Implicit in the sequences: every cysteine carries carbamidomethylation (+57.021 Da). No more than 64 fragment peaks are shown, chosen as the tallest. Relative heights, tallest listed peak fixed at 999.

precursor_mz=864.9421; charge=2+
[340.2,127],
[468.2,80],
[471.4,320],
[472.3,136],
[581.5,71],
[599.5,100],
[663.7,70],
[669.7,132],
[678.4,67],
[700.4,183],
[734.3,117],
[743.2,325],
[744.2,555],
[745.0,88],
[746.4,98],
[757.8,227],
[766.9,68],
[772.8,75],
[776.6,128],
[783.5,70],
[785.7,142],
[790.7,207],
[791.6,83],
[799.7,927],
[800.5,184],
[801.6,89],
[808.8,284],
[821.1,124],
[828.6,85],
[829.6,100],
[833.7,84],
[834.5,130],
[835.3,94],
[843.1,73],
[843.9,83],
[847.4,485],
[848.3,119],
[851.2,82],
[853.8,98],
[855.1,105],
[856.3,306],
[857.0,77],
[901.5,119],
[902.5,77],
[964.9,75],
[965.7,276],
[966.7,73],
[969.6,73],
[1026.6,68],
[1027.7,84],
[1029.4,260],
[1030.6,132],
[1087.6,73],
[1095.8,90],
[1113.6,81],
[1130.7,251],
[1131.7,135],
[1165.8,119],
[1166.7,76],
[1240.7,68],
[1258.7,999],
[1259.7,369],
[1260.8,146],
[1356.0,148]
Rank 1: IESSFAEHQTKPEIL (99%)
Modifications: none; Molecular formula: C77H121N19O26; Calculated mass: 1727.8730 Da; Share of listed intensity explained: 60%; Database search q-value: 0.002; Observed mass: 1727.870 Da; Cleavage: one end was not made by the enzyme; Residues whose order the peaks leave open: S3-F5, A6-E7, P12-E13
Assigned peaks:
* 471.4 = y4
* 472.3 = y4 isotope
* 581.5 = y5-18
* 599.5 = y5
* 700.4 = y6
* 743.2 = b13^2+
* 744.2 = y13^2+
* 746.4 = b7-18
* 799.7 = b14^2+ or y14-18^2+
* 808.8 = y14^2+
* 828.6 = y7
* 856.3 = parent-18^2+
* 901.5 = b8
* 902.5 = b8 isotope
* 965.7 = y8
* 966.7 = y8 isotope
* 1029.4 = b9
* 1030.6 = b9 isotope
* 1113.6 = b10-17
* 1130.7 = b10
* 1131.7 = b10 isotope
* 1165.8 = y10
* 1166.7 = y10 isotope
* 1240.7 = b11-18
* 1258.7 = b11
* 1259.7 = b11 isotope

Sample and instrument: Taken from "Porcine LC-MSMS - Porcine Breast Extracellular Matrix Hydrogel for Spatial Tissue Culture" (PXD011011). The sample comes from Sus scrofa domesticus. Breast fatty tissue homogenised, defatted, decellularised with Triton X-100 or CHAPSO plus lipase, lyophilised; ECM proteins extracted with NaCl and urea/thiourea gradient, pooled, dialysed; LC-MS/MS on LTQ Orbitrap Elite. Recorded for this sample: material: decellularized breast fatty tissue extracellular matrix. The protein sample was treated with trypsin for digestion. The mass spectrometer used for acquisition was LTQ Orbitrap Elite. Fragments were measured at unit resolution, so match them within 0.5 m/z.